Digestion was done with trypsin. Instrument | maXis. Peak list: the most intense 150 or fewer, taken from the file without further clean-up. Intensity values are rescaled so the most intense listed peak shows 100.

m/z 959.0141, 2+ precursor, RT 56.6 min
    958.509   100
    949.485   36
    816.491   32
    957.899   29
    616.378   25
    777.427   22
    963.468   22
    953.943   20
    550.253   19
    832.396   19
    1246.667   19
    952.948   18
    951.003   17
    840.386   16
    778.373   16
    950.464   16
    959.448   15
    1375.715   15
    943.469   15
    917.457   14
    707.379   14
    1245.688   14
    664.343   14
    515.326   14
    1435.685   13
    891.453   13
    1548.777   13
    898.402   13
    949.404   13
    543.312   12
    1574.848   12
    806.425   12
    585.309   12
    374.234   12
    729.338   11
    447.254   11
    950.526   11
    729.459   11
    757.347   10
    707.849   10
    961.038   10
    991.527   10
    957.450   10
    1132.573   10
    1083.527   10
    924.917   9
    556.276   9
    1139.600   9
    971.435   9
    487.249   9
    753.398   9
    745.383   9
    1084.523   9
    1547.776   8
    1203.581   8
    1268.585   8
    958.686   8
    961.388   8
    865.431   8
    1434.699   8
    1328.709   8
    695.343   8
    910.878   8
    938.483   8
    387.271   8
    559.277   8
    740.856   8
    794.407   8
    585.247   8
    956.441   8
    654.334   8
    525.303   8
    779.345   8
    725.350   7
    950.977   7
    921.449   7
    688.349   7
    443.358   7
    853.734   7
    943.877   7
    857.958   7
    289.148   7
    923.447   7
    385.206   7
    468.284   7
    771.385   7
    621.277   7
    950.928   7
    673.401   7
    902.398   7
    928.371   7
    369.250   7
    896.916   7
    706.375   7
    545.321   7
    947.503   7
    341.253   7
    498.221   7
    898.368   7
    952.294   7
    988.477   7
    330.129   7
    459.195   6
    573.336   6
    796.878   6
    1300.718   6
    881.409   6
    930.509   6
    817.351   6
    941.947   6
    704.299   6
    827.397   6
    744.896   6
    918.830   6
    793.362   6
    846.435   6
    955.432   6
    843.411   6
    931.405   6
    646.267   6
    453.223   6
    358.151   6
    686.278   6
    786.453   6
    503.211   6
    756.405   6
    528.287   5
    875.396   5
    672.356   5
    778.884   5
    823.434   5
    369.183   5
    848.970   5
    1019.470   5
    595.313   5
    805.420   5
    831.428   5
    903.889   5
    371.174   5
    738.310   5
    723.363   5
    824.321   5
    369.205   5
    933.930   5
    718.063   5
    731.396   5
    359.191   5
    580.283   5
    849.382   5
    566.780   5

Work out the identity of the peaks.
y3 +LVR 387.271, y4 +Q 515.326, y5 +T 616.378, y6 +I 729.459, y7 +S 816.491, y11 1245.688, y14 +SLE 1574.848, y15^2 +S 831.428, b6 543.312, b7 +E 672.356, y16-H2O^2 857.958, b6-H2O 525.303, b10-NH3 971.435, b11-H2O 1083.527, b11-H2O iso1 1084.523

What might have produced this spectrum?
{"AIASSLENDSLSITQLVR": "secure, 99%"}

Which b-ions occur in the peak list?
b6 and b7.

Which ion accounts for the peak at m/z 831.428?
m/z 831.428 is identified as y15^2, representing the last 15 residues (SSLENDSLSITQLVR), charge 2+.

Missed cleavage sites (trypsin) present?
The peptide contains none.

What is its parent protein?
MMS19 nucleotide excision repair protein homolog (MMS19, Q0WVF8), residues 31 to 48 (not unique: other genes encoding it, 4).